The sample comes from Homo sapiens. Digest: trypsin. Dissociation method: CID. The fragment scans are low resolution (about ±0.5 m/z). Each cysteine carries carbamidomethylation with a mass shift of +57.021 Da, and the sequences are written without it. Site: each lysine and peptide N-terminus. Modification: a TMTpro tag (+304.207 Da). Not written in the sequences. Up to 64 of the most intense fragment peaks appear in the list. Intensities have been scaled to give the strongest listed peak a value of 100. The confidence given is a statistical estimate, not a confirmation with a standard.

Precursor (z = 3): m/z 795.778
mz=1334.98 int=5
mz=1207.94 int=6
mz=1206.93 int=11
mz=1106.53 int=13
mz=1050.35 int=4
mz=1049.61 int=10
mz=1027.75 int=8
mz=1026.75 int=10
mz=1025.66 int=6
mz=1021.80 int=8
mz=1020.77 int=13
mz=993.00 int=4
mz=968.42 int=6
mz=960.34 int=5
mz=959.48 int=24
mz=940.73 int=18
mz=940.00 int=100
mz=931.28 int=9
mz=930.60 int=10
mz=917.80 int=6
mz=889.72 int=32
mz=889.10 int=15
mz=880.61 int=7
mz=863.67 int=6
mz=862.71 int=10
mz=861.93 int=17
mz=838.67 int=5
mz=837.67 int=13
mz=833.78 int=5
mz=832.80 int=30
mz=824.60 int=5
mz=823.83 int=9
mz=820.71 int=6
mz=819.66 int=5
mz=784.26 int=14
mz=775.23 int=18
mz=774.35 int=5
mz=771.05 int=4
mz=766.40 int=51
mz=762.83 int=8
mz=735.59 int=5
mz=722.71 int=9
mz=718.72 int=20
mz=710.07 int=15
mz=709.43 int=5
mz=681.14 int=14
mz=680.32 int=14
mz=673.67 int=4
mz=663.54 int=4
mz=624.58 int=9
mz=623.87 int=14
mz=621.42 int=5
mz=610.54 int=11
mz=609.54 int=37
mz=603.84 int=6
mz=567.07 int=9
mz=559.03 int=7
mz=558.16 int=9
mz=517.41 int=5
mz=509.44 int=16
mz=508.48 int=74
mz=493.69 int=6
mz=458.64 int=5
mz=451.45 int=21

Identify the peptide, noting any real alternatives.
{"LASDESLWQTLDLTGK": "99%"}

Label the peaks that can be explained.
y1+ at 451.45, y2+ at 508.48, y2+ 13C at 509.44, y3+ at 609.54, y3+ 13C at 610.54, a4+ at 663.54, b10++ at 718.72, y4+ at 722.71, b11-H2O++ at 766.40, b11++ at 775.23, y5-H2O+ at 819.66, b12++ at 832.80, y5+ at 837.67, y5+ 13C at 838.67, b13++ at 889.10, b14-H2O++ at 930.60, b7+ at 1020.77, b7+ 13C at 1021.80

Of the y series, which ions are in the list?
y1, y2, y3, y4 and y5.

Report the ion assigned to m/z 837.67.
The ion y5+ accounts for m/z 837.67: the last 5 residues (DLTGK), charge 1+.

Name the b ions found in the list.
b7, b10, b11, b12 and b13.

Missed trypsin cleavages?
No site was missed.